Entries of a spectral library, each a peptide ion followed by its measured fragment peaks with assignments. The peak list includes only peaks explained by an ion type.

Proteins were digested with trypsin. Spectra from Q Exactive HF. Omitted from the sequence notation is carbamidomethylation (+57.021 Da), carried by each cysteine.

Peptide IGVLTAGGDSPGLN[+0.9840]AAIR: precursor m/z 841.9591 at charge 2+
171.112 <154>[b2] 175.118 <230>[y1] 270.179 <800>[b3] 430.275 <977>[y4] 537.336 <88>[b6-H2O] 545.302 <248>[y5] 812.458 <823>[y8] 899.488 <883>[y9] 1071.540 <288>[y11] 1128.558 <1000>[y12]
1199.593 <538>[y13] 1300.642 <402>[y14]
Estimated confidence: 99%